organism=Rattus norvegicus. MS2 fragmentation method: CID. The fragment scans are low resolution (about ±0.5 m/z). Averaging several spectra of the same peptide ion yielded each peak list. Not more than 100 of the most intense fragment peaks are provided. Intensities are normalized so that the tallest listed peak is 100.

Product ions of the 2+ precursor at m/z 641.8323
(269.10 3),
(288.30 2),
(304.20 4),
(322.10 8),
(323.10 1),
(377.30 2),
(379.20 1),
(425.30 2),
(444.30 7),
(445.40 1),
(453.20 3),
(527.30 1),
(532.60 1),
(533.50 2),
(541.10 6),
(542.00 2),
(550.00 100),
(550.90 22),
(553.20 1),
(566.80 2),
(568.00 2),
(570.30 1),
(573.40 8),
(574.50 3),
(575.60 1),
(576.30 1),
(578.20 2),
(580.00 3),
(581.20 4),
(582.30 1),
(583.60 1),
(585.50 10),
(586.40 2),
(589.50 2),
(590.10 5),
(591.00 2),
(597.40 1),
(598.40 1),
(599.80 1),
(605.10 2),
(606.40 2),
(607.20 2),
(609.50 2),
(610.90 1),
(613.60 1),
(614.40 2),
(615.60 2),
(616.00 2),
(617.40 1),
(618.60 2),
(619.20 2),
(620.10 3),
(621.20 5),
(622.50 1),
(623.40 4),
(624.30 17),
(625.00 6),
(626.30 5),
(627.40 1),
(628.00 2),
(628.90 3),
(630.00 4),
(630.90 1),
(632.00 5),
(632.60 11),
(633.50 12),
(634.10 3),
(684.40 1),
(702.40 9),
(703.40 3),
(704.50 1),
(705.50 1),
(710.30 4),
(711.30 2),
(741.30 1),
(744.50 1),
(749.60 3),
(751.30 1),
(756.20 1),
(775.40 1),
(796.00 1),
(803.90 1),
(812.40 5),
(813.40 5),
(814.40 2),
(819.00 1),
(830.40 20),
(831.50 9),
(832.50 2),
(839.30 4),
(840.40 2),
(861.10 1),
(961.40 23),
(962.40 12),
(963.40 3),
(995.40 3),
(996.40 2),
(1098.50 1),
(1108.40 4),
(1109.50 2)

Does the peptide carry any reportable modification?
Negative.

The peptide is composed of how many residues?
Length: 11 residues.

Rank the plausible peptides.
LAHMQEEGVIR
Assignment confidence: very high

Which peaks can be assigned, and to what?
  288.30 y(2) +IR
  444.30 y(4) +GV
  573.40 y(5) +E
  702.40 y(6) +E
  830.40 y(7) +Q
  961.40 y(8) +M
  550.00 y(9)++ +H
  585.50 y(10)++ +A
  322.10 b(3) +LAH
  453.20 b(4) +M
  581.20 b(5) +Q
  710.30 b(6) +E
  839.30 b(7) +E
  995.40 b(9) +GV
  1108.40 b(10) +I
  812.40 y(7)-H2O
  304.20 b(3)-H2O
  632.60 p-H2O++
  445.40 y(4) isotope
  574.50 y(5) isotope
  582.30 b(5) isotope
  703.40 y(6) isotope
  711.30 b(6) isotope
  831.50 y(7) isotope
  840.40 b(7) isotope
  962.40 y(8) isotope
  996.40 b(9) isotope
  1109.50 b(10) isotope

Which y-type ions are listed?
y2, y4, y5, y6, y7, y8, y9 and y10.

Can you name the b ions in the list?
b3, b4, b5, b6, b7, b9 and b10.

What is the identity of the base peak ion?
Peak m/z 550.00 -> y(9)++: the last 9 residues (HMQEEGVIR), charge 2+.

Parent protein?
Phosphoenolpyruvate carboxykinase, cytosolic [GTP] (Pck1, P07379), residues 57 to 67.